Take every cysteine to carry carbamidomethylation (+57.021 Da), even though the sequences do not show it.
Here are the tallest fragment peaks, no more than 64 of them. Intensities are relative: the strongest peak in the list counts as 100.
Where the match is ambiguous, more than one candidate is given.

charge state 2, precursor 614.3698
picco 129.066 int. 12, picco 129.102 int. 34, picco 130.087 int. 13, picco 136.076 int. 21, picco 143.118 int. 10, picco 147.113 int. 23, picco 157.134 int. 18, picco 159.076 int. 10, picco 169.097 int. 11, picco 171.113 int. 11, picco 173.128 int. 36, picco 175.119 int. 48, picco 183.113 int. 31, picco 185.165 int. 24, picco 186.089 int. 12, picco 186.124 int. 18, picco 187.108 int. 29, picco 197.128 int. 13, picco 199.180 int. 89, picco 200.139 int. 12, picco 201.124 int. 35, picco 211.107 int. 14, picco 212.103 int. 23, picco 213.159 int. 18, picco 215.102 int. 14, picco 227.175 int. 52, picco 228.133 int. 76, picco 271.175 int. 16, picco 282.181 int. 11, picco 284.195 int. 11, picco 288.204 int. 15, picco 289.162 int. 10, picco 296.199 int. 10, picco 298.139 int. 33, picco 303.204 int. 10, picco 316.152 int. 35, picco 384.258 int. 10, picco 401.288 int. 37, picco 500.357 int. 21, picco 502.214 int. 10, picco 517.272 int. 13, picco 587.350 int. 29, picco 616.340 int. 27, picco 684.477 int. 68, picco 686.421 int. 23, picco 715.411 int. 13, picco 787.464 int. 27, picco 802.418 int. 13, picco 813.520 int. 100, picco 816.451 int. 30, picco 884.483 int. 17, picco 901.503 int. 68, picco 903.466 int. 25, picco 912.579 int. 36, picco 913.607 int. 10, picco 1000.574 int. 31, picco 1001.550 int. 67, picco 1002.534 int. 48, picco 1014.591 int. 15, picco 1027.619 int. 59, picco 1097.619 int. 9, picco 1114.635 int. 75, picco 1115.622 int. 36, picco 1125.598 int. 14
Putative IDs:
- LSDVEALVLIR (confidence 0.99)
Formula: C55H98N14O17
Monoisotopic mass: 1226.7234 Da
Precursor error: +1.3 ppm
Backbone bonds with an ion: 8 of 10
Fragment assignments: a2 at 173.128 | y1 at 175.119 | b2-H2O at 183.113 | b2 at 201.124 | y2-NH3 at 271.175 | int ALV at 284.195 | y2 at 288.204 | b3-H2O at 298.139 | b3 at 316.152 | y3-NH3 at 384.258 | y3 at 401.288 | y4 at 500.357 | y6 at 684.477 | y7 at 813.520 | y9 at 1027.619 | y10-NH3 at 1097.619

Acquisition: Sample organism: Cupriavidus metallidurans CH34. Experimental condition: medium: Tris-buffered mineral salt medium with sodium gluconate. The peptides come from proteins digested with trypsin. Run on Orbitrap Exploris 480, fragmented with HCD.